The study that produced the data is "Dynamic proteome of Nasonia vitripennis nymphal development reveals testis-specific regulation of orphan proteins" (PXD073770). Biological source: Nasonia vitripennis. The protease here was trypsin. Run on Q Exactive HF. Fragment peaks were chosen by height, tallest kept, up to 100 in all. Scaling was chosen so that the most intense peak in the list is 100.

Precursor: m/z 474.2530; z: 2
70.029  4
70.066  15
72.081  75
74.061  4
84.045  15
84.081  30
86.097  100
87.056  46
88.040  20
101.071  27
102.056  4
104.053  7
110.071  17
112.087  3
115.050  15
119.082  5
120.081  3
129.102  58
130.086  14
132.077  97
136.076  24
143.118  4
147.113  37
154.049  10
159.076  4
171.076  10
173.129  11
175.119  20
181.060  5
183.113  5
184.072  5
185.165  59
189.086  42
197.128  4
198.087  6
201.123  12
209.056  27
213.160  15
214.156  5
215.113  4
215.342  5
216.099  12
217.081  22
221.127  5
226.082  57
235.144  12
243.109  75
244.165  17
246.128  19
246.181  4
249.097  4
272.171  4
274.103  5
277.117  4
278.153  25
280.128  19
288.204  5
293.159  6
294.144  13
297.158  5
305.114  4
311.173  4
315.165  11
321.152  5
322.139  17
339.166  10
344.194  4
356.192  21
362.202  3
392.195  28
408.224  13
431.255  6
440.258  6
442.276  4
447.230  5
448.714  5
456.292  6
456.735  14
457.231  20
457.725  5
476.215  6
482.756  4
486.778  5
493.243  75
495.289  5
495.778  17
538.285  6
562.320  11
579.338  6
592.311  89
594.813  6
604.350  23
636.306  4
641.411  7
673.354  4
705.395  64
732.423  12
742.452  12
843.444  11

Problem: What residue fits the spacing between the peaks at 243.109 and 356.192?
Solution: The spacing comes out at 113.083. That corresponds to leucine or isoleucine (L/I), residue mass 113.084.

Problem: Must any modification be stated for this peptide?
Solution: No reportable modification.

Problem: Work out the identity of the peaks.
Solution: 147.113: y1 +K; 278.153: y2 +M; 392.195: y3 +N; 493.243: y4 +T; 592.311: y5 +V; 705.395: y6 +L; 243.109: b2 +NQ; 356.192: b3 +L; 129.102: y1-H2O; 130.086: y1-NH3; 476.215: y4-NH3; 344.194: y6-H2O^2+; 408.224: y7-H2O^2+; 226.082: b2-NH3; 339.166: b3-NH3; 87.056: a1; 215.113: a2; 173.129: internal-VT-CO; 183.113: internal-VT-H2O; 185.165: internal-LV-CO; 198.087: internal-TN-H2O; 201.123: internal-VT; 213.160: internal-LV; 216.099: internal-TN; 297.158: internal-VTN-H2O; 315.165: internal-VTN; 72.081: imm(V); 74.061: imm(T); 84.045: imm(Q-NH3); 84.081: imm(K-NH3); 86.097: imm(L/I); 101.071: imm(Q); 104.053: imm(M)

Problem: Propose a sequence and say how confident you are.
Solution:
1. NQLVTNMK 0.99

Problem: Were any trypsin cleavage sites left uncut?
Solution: There are none.

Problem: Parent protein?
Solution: 97 kDa heat shock protein (A0A7M7H8Q3), residues 57 to 64; the same sequence is also encoded elsewhere (other genes: 1).

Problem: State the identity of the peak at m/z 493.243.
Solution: m/z 493.243 is identified as y4, representing the last 4 residues (TNMK), charge 1+.

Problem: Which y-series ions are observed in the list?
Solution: y1, y2, y3, y4, y5 and y6.